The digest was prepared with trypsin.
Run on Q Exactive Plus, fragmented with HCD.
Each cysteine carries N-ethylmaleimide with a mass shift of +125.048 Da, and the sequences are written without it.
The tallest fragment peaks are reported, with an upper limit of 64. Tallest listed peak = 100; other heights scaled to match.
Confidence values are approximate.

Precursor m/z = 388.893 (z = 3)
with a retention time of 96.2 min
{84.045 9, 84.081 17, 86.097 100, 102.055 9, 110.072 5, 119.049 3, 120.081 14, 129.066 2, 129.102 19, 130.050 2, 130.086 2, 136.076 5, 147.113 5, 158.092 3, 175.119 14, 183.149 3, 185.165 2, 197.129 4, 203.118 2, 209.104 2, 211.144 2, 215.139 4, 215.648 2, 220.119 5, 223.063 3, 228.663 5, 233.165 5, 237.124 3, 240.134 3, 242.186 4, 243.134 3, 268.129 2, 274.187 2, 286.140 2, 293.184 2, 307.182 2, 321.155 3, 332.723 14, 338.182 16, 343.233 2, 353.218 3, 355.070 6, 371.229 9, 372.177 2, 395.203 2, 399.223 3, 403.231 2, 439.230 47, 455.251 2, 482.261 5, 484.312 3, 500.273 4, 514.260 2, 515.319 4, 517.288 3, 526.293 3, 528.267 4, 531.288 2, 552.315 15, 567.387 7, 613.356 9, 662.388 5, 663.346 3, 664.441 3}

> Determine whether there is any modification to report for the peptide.
No reportable modification.

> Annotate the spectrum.
m/z 175.12: y1 +R
m/z 338.18: y2 +Y
m/z 439.23: y3 +T
m/z 220.12: y3^2
m/z 552.32: y4 +I
m/z 526.29: y8^2
m/z 242.19: b2 +LK
m/z 371.23: b3 +E
m/z 484.31: b4 +L
m/z 613.36: b5 +E
m/z 307.18: b5^2
m/z 158.09: y1-NH3
m/z 321.16: y2-NH3
m/z 663.35: y5-H2O
m/z 517.29: y8-H2O^2
m/z 353.22: b3-H2O
m/z 343.23: a3
m/z 197.13: int(IT-H2O)
m/z 215.14: int(IT)
m/z 243.13: int(EL)
m/z 372.18: int(ELE)
m/z 500.27: int(KELE)
m/z 84.05: Imm-E-H2O
m/z 84.08: Imm-K-NH3
m/z 86.10: Imm-L/I
m/z 102.06: Imm-E
m/z 136.08: Imm-Y

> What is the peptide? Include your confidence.
LKELEITYR
Posterior probability: 99%

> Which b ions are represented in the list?
b2, b3, b4 and b5.